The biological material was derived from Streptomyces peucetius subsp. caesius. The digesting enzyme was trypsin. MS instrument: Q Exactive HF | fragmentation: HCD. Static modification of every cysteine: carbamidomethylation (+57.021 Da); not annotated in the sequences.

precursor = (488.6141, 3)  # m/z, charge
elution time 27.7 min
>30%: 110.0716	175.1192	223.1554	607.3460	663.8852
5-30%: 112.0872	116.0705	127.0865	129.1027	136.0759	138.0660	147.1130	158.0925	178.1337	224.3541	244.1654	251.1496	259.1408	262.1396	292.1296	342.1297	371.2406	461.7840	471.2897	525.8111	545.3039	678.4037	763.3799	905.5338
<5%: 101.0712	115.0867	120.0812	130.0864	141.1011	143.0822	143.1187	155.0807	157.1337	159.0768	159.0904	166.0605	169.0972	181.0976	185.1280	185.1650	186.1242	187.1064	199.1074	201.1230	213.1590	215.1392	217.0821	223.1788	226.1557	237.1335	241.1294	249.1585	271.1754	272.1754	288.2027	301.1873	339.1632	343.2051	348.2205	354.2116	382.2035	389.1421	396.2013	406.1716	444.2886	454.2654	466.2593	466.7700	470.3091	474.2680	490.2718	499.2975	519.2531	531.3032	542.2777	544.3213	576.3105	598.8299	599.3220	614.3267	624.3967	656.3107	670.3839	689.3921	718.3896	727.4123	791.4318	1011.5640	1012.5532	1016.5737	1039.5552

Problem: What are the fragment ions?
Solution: 175.1192 (y1 +R); 371.2406 (y3 +PV); 186.1242 (y3++); 624.3967 (y5 +PR); 348.2205 (y6++ +A); 461.7840 (y8++ +NL); 525.8111 (y9++ +Q); 607.3460 (y10++ +Y); 663.8852 (y11++ +I); 251.1496 (b2 +HI); 542.2777 (b4 +YQ); 656.3107 (b5 +N); 158.0925 (y1-NH3); 354.2116 (y3-NH3); 678.4037 (y6-NH3); 905.5338 (y8-NH3); 598.8299 (y10-NH3++); 396.2013 (b3-H2O); 223.1554 (a2); 141.1011 (internal AP-CO); 157.1337 (internal LA-CO); 169.0972 (internal AP); 185.1280 (internal LA); 292.1296 (internal YQ); 406.1716 (internal YQN); 101.0712 (Imm-Q); 110.0716 (Imm-H); 112.0872 (Imm-R-NH3); 136.0759 (Imm-Y)

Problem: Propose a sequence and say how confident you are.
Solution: HIYQNLAPRPVR (0.99)

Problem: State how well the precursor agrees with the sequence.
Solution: Theoretical m/z = 488.6125, thus error = +3.2 ppm.

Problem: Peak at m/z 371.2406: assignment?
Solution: Ion y3 is the peak at m/z 371.2406: the last 3 residues (PVR), charge 1+.

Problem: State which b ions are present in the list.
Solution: b2, b4 and b5.

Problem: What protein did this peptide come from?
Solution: Aldehyde dehydrogenase family protein (OGH68_22445, A0ABY6IAE3), residues 480 to 491.